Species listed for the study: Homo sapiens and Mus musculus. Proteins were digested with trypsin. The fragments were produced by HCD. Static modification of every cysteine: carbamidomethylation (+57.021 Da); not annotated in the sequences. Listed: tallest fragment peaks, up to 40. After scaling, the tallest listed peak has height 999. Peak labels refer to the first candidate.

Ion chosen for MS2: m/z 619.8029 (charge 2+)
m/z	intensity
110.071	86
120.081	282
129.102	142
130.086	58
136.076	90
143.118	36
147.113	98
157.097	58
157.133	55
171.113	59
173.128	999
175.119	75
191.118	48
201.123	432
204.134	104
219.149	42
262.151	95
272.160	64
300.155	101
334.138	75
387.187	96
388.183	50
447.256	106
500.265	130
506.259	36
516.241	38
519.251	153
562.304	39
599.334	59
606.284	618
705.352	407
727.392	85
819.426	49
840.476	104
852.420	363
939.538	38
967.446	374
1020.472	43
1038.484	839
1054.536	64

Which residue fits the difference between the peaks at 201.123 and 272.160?
Delta = 71.037; match: alanine (A) (residue mass 71.037).

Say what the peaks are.
120.081 = Imm-F, 173.128 = a2, 175.119 = y1, 201.123 = b2, 262.151 = y2, 272.160 = b3, 334.138 = int. ADF, 387.187 = b4, 516.241 = b5-H2O, 519.251 = y5, 606.284 = y6, 705.352 = y7, 852.420 = y8, 967.446 = y9, 1020.472 = y10-H2O, 1038.484 = y10

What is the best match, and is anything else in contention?
SIADFVSGAESR
Reliability: near certain
Probably co-isolated: VAEVLQVPPMR, charge 2, m/z 619.85; its peaks: 171.113 = b2, 300.155 = b3, 500.265 = y4, 599.334 = y5, 727.392 = y6, 840.476 = y7, 939.538 = y8